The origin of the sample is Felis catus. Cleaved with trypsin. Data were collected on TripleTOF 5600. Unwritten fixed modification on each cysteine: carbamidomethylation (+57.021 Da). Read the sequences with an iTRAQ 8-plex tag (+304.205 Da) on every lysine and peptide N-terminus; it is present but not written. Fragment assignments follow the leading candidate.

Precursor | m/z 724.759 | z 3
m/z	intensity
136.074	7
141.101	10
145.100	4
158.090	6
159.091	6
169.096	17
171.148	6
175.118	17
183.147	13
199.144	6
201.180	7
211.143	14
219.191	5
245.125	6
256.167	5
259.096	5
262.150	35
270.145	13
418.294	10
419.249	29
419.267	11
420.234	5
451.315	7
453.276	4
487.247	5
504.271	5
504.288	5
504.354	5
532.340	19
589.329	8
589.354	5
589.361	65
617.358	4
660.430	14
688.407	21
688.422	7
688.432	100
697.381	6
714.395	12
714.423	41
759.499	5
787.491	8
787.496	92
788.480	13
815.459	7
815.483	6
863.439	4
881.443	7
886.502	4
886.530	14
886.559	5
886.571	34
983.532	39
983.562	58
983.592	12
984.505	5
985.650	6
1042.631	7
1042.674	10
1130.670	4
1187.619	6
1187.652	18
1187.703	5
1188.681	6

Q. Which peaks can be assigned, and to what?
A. y1 (175.12), y2 (262.15), y4 (504.27), y5 (617.36), y6 (714.42), y7 (815.46), y8 (886.50), y9 (983.56), y11 (1187.65), b1 (419.25), b2 (532.34), b3 (589.36), b4 (688.43), b5 (787.50), b6 (886.57), b7 (985.65), b8 (1042.67), y1-NH3 (158.09), y2-NH3 (245.13), y4-NH3 (487.25), y6-NH3 (697.38), a2 (504.35), a5 (759.50), int. PA-CO (141.10), int. PA (169.10), int. VV-CO (171.15), int. PI-CO (183.15), int. VV (199.14), int. PI (211.14), int. GVV (256.17), int. PAT (270.15)

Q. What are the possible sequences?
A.
* NIGVVVVGFPATPIIESR (prob. 99%)

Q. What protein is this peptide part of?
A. Aminotransferase class I/classII large domain-containing protein (SPTLC2, A0ABI7ZT58), residues 492 to 509.